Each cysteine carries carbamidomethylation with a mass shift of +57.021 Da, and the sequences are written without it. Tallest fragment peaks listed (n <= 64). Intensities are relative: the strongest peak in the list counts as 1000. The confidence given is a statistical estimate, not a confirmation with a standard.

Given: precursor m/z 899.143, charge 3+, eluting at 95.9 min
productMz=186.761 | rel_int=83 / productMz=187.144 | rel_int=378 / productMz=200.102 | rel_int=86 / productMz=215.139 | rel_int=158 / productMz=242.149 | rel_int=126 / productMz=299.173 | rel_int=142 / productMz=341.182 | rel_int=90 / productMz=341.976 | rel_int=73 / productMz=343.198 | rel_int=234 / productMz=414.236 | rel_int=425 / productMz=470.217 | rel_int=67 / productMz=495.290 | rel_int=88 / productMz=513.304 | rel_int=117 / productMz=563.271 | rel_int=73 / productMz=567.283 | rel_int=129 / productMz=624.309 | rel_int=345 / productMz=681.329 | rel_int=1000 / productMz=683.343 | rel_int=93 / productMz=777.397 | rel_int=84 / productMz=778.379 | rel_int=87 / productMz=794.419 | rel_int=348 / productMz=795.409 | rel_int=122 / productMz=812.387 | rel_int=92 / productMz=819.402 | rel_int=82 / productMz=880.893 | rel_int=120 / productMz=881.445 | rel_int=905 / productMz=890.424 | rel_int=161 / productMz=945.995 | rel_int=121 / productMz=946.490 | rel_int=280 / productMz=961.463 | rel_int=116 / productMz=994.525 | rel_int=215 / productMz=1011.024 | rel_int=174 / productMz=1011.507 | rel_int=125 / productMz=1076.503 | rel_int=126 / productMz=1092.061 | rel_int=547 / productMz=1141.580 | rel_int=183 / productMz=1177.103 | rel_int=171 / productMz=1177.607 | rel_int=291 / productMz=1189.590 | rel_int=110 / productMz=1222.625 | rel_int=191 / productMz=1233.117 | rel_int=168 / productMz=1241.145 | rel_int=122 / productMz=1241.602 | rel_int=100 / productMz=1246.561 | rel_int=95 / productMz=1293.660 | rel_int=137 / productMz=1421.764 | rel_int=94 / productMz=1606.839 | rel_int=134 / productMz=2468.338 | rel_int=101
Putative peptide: TLQAVYEGQVGQKADLISIGGGTYAR (prob. 0.99)
Molecular formula: C118H191N33O39; Theoretical neutral mass: 2694.3977 Da; Precursor neutral mass: 2694.407 Da; Residues the ladder does not order: T1-L2, Y6-E7, G8-V10, G11-Q12, D15-L16, G22-R26
Peaks accounted for: 681.329 (y7) | 881.445 (y9) | 1092.061 (y21++) | 414.236 (b4) | 187.144 (a2) | 794.419 (y8) | 624.309 (y6) | 1177.607 (y23++ isotope) | 343.198 (b3) | 994.525 (y10) | 1222.625 (y12) | 1141.580 (y22++) | 1177.103 (y23++) | 215.139 (b2) | 1293.660 (y13) | 1606.839 (y16) | 567.283 (y5) | 242.149 (int LQ) | 1241.145 (y24++) | 795.409 (y16-NH3++) | 945.995 (y19++) | 513.304 (b5) | 1421.764 (y14) | 495.290 (b5-H2O) | 200.102 (int QA) | 777.397 (y8-NH3)

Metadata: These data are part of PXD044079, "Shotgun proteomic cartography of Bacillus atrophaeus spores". This sample is of Bacillus atrophaeus ATCC 9372 origin. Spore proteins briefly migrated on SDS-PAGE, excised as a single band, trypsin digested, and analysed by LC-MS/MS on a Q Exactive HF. Recorded for this sample: strain: ATCC 9372; material: spores; extract: SDS-PAGE single band, trypsin digest. For digestion, trypsin was used. Spectrometer: Q Exactive HF.